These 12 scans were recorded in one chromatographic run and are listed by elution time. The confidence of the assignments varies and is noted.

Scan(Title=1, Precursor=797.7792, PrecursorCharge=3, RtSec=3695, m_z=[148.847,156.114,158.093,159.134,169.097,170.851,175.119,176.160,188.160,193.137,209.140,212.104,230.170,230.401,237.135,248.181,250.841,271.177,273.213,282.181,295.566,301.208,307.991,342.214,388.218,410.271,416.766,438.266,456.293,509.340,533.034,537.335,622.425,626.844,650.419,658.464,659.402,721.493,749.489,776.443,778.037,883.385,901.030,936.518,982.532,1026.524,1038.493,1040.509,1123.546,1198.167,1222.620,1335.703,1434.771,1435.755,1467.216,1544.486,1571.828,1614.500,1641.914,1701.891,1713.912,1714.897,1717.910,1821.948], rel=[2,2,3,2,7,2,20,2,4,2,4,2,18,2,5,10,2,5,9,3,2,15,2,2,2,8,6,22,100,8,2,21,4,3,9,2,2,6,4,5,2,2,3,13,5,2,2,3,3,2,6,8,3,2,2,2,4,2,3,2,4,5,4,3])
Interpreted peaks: 158.093 y1-NH3; 169.097 int PA; 175.119 y1; 209.140 int HV-CO; 212.104 int PN; 230.170 intact tag; 237.135 int HV; 271.177 y2-NH3; 273.213 a1; 282.181 int PAL; 301.208 b1; 342.214 y3-NH3; 410.271 a2; 438.266 b2; 456.293 y4; 509.340 a3; 537.335 b3; 622.425 a4; 626.844 y11²⁺; 650.419 b4; 721.493 a5; 749.489 b5; 776.443 precursor-CH4SO³⁺; 982.532 y9; 1335.703 y12-H2O
Suggested sequence: (+229.16)-AHVIVM(+15.99)AATNRPNSIDPALR, fairly confident

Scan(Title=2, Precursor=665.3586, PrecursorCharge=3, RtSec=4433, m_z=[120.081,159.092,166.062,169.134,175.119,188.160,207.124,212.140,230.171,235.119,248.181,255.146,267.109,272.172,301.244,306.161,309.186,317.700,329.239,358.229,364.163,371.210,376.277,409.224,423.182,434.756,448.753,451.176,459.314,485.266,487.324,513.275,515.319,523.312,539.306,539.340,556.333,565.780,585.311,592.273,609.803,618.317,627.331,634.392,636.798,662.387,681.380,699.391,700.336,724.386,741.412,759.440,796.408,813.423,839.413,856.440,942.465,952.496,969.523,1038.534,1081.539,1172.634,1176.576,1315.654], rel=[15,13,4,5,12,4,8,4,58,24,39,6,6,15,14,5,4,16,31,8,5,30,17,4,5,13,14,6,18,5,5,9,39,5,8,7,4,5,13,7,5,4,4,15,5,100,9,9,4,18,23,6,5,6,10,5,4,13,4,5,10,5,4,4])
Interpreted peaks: 120.081 Imm-F; 159.092 Imm-W; 175.119 y1; 207.124 int PH-CO; 230.171 intact tag; 235.119 int PH; 255.146 y2-NH3; 267.109 int HE; 272.172 y2; 301.244 a1; 329.239 b1; 364.163 int PHE; 371.210 y7²⁺; 448.753 b5²⁺; 485.266 y9²⁺; 487.324 a2; 513.275 b6²⁺; 515.319 b2; 539.306 y5-NH3; 556.333 y5; 592.273 int PHELD; 609.803 y11-NH3²⁺; 618.317 y11²⁺; 627.331 b8²⁺; 634.392 a3; 662.387 b3; 724.386 y7-NH3; 741.412 y7; 759.440 b4; 839.413 y8-NH3; 856.440 y8; 952.496 y9-NH3; 969.523 y9; 1081.539 y10-NH3; 1315.654 y12-NH3
Suggested sequence: (+229.16)-VWFPHELDGQGARPR, confident

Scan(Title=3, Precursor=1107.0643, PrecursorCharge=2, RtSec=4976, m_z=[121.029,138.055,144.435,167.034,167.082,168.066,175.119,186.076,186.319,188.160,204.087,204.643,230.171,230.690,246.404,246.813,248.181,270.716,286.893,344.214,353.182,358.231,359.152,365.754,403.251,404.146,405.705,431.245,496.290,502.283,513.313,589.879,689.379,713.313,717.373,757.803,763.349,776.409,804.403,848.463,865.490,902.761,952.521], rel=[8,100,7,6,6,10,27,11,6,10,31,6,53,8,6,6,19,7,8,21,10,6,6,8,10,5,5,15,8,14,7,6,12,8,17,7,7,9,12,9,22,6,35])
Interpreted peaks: 175.119 y1; 230.171 intact tag; 344.214 b1; 353.182 int SPPA; 403.251 a2; 431.245 b2; 496.290 y4-NH3; 502.283 b3; 513.313 y4; 689.379 a6; 717.373 b6; 776.409 a7; 804.403 b7; 848.463 y8-NH3; 865.490 y8; 952.521 y9
Suggested sequence: (+229.16)-NSAGGTSVGWDSPPASPLQR, fairly confident

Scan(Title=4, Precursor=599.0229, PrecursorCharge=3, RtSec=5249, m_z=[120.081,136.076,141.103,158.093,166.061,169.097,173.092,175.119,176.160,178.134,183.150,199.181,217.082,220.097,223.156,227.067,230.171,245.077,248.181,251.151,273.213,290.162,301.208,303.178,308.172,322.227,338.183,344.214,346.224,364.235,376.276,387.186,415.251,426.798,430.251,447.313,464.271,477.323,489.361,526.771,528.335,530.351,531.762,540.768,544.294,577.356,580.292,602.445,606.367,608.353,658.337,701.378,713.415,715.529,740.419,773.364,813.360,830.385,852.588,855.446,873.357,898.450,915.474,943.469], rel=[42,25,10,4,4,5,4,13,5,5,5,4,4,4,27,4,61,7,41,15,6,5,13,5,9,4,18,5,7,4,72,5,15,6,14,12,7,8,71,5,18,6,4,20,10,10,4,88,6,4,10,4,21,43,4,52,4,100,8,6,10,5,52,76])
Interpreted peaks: 223.156 int IH-CO; 230.171 intact tag; 251.151 int IH; 273.213 a1; 301.208 b1; 308.172 int GIH; 364.235 int IHI; 376.276 y1; 426.798 y5²⁺; 430.251 b2; 489.361 y2; 531.762 b8-H2O²⁺; 540.768 b8²⁺; 544.294 b3; 602.445 y3; 658.337 b4; 715.529 y4; 773.364 b5; 813.360 b6-NH3; 830.385 b6; 852.588 y5; 915.474 a7; 943.469 b7
Suggested sequence: (+229.16)-AENNDGIHIILK(+229.16), confident

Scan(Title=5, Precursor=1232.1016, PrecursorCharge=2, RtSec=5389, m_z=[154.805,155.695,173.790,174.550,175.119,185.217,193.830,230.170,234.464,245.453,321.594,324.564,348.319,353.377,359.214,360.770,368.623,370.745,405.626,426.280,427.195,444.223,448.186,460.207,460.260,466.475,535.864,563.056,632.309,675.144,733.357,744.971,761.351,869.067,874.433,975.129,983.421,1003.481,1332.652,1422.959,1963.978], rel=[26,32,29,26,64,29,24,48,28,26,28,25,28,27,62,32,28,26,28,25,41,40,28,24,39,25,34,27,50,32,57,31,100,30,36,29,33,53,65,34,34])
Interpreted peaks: 175.119 y1; 230.170 intact tag; 359.214 b1; 427.195 y4-NH3; 444.223 y4; 460.260 a2; 632.309 b4; 733.357 a5; 761.351 b5; 874.433 b6; 1003.481 b7; 1332.652 y13
Suggested sequence: (+229.16)-EEGSELEQPFAQATSSVGPDR, fairly confident

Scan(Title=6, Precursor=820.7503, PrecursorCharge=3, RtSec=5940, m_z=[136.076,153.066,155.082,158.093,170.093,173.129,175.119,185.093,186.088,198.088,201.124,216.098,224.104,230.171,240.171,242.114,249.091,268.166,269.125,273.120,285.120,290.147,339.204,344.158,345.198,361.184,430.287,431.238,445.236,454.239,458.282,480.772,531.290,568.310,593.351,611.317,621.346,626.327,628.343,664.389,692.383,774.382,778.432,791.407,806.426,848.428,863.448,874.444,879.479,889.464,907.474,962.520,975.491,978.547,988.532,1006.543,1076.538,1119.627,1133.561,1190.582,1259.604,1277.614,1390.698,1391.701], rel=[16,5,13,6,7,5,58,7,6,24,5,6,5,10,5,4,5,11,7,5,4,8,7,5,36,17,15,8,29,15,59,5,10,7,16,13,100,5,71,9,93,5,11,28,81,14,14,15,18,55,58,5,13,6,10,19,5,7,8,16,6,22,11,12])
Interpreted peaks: 136.076 Imm-Y; 155.082 int PG; 158.093 y1-NH3; 173.129 int TV-CO; 175.119 y1; 186.088 int AN; 198.088 int NT-H2O; 201.124 int TV; 216.098 int NT; 230.171 intact tag; 249.091 int TM(+15.99); 268.166 int PGI; 273.120 y2-NH3; 290.147 y2; 339.204 int PGIA; 344.158 y3-NH3; 345.198 b1; 361.184 y3; 430.287 a2; 458.282 b2; 531.290 y5; 593.351 a3; 611.317 y6-NH3; 621.346 b3; 628.343 y6; 664.389 a4; 692.383 b4; 774.382 y7-NH3; 778.432 a5; 791.407 y7; 806.426 b5; 874.444 y8-CH4SO; 879.479 a6; 889.464 b6-H2O; 907.474 b6; 975.491 y9-CH4SO; 978.547 a7; 988.532 b7-H2O; 1006.543 b7; 1076.538 y10-CH4SO; 1119.627 b8; 1133.561 y11-CH4SO; 1190.582 y12-CH4SO; 1277.614 y13-CH4SO; 1390.698 y14-CH4SO; 1391.701 y14-CH4SO 13C
Suggested sequence: (+229.16)-DLYANTVLSGGTTM(+15.99)YPGIADR, tentative or (+229.16)-DLYANTVLSGGTTM(+15.99)YPGLADR, tentative
These differ only by I and L, which have the same mass.

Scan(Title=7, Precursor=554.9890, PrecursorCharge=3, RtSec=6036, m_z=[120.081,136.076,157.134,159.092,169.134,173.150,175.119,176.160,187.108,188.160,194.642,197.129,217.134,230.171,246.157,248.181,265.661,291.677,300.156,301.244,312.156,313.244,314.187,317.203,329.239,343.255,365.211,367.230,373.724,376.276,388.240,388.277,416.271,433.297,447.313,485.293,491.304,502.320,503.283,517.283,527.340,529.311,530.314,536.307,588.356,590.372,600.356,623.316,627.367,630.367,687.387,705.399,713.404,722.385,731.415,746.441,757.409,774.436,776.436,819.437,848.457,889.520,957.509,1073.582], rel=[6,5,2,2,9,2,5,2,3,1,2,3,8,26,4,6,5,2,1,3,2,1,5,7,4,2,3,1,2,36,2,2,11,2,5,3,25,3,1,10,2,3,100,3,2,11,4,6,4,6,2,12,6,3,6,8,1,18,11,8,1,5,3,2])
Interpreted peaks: 120.081 Imm-F; 230.171 intact tag; 246.157 y2²⁺; 300.156 int LAD; 317.203 b1; 376.276 y1; 388.277 a2; 416.271 b2; 491.304 y2; 502.320 a3; 530.314 b3; 590.372 y3; 627.367 b4; 687.387 y4-H2O; 705.399 y4; 746.441 a5; 757.409 b5-NH3; 774.436 b5; 776.436 y5; 889.520 y6; 1073.582 b8
Suggested sequence: (+229.16)-SVNPFLADVDK(+229.16), confident

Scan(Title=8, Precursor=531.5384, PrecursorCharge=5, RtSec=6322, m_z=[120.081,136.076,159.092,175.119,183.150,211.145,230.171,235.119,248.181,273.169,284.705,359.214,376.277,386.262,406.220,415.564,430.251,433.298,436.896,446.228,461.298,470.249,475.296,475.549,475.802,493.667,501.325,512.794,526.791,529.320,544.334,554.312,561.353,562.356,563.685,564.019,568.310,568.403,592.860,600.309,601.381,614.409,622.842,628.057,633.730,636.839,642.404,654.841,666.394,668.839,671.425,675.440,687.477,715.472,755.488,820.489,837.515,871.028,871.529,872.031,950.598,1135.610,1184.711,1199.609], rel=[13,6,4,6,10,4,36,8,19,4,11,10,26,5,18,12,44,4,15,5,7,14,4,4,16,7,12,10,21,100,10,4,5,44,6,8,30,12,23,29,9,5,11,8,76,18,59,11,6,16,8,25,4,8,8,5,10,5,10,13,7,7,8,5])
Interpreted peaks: 120.081 Imm-F; 175.119 y1; 183.150 int LP-CO; 211.145 int LP; 230.171 intact tag; 235.119 int PH; 359.214 b1; 430.251 b2; 475.802 y6²⁺; 501.325 a3; 529.320 b3; 544.334 y7²⁺; 563.685 y10³⁺; 564.019 y10³⁺ 13C; 568.403 int PIK(+229.16); 592.860 y8²⁺; 601.381 y11³⁺; 614.409 a4; 633.730 y12³⁺; 642.404 b4; 666.394 y9²⁺; 671.425 y13³⁺; 715.472 int PIK(+229.16)F; 755.488 b5; 820.489 y5-NH3; 837.515 y5; 950.598 y6; 1184.711 y8
Suggested sequence: (+229.16)-EAVILPIK(+229.16)FPHLFTGK(+229.16)R, confident

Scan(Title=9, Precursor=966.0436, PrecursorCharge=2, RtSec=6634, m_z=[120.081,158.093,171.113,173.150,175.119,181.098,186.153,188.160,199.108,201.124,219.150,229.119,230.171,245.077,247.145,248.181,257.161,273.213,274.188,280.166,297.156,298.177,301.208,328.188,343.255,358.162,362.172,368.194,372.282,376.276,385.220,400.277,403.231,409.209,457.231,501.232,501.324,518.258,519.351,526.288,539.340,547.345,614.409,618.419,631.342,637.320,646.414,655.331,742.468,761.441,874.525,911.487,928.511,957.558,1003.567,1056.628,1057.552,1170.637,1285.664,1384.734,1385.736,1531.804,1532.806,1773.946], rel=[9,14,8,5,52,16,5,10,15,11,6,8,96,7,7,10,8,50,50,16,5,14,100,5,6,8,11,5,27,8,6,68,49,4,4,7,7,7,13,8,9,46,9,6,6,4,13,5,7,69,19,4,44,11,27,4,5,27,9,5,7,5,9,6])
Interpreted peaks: 120.081 Imm-F; 158.093 y1-NH3; 171.113 int PT-CO; 175.119 y1; 181.098 int PT-H2O; 199.108 int PT; 201.124 int TV; 219.150 int VF-CO; 229.119 int DL; 230.171 intact tag; 245.077 int DE; 247.145 int VF; 257.161 y2-NH3; 273.213 a1; 274.188 y2; 280.166 int PTV-H2O; 298.177 int PTV; 301.208 b1; 328.188 int VDL; 358.162 int DLE; 362.172 int FVD; 372.282 a2; 385.220 y3-H2O; 400.277 b2; 403.231 y3; 457.231 int VDLE; 501.232 y4-NH3; 518.258 y4; 519.351 a3; 526.288 int PTVID; 547.345 b3; 618.419 a4; 631.342 y5; 646.414 b4; 655.331 int PTVIDE; 761.441 b5; 874.525 b6; 911.487 y8-NH3; 928.511 y8; 1003.567 b7; 1057.552 y9; 1170.637 y10; 1285.664 y11; 1384.734 y12; 1385.736 y12 13C; 1531.804 y13; 1532.806 y13 13C
Suggested sequence: (+229.16)-AVFVDLEPTVIDEVR, confident
Apparently also in the isolation window: (+229.16)-ISALQSAGVVVSM(+15.99)SPAQLGTTIYK(+229.16), charge 3, m/z 965.88; its peaks: 376.276 y1; 501.324 b3; 539.340 y2; 614.409 b4; 742.468 b5; 957.558 b8; 1056.628 b9

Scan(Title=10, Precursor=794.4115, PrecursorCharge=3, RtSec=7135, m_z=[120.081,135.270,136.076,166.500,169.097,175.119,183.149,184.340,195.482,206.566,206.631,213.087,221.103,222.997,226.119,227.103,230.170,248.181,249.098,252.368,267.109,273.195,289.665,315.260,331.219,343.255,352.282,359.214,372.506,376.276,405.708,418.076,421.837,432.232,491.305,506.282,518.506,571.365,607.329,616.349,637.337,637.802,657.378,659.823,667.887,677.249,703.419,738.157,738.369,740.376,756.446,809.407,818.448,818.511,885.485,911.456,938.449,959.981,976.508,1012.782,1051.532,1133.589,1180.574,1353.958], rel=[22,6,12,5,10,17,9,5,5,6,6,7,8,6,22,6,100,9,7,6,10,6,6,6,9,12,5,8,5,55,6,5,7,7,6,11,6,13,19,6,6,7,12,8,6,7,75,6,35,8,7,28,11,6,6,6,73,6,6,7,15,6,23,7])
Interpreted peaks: 120.081 Imm-F; 213.087 int DP; 230.170 intact tag; 249.098 int EH-H2O; 267.109 int EH; 331.219 a1; 359.214 b1; 376.276 y1; 506.282 b2; 607.329 b3; 703.419 y4; 738.369 b4; 809.407 b5; 818.448 y5; 938.449 b6; 1051.532 b7; 1180.574 b8
Suggested sequence: (+229.16)-EFTMAEIEHFVDPTEK(+229.16), confident

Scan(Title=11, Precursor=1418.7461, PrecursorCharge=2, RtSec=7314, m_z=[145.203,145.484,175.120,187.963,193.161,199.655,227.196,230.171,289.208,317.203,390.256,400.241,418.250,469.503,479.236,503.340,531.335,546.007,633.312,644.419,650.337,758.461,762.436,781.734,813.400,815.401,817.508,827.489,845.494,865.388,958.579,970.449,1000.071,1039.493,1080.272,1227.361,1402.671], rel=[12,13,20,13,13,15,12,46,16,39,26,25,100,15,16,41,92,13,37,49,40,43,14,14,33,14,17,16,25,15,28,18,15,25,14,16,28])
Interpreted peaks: 175.120 y1; 230.171 intact tag; 289.208 a1; 317.203 b1; 390.256 a2; 400.241 b2-H2O; 418.250 b2; 479.236 y4-NH3; 503.340 a3; 531.335 b3; 633.312 y6-NH3; 644.419 b4; 650.337 y6; 758.461 b5; 813.400 y7; 827.489 b6-H2O; 845.494 b6; 958.579 b7; 1039.493 y9; 1402.671 y12
Suggested sequence: (+229.16)-STLINSLFLTDLYSPEYPGPSHR, confident

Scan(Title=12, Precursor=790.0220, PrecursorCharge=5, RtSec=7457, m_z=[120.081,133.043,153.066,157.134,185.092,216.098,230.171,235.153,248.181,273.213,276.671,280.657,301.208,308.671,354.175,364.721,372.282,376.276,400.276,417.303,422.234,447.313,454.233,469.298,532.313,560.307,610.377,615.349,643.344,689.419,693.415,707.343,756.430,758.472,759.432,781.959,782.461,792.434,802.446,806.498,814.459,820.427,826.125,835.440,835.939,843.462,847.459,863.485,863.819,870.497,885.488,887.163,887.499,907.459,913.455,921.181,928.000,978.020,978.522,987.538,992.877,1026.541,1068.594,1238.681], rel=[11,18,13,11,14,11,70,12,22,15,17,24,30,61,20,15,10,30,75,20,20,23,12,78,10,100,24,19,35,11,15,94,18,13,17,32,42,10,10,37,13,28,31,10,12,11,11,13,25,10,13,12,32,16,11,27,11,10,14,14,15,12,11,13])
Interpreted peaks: 120.081 Imm-F; 133.043 Imm-C(cam); 230.171 intact tag; 273.213 a1; 301.208 b1; 372.282 a2; 376.276 y1; 400.276 b2; 447.313 y2; 532.313 a3; 560.307 b3; 610.377 y3; 643.344 b4-CH4SO; 693.415 y4-CH4SO; 707.343 b4; 756.430 b5-CH4SO; 792.434 a5; 806.498 y5-CH4SO; 820.427 b5; 843.462 b6-CH4SO; 870.497 y5; 907.459 b6; 1068.594 y7-CH4SO
Suggested sequence: (+229.16)-AVC(+57.02)M(+15.99)LSNTTAIAEAWARLDHK(+229.16)FDLM(+15.99)YAK(+229.16), fairly confident

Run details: Derived from Mus musculus. Proteins were digested with trypsin. The mass spectrometer was Orbitrap Fusion Lumos.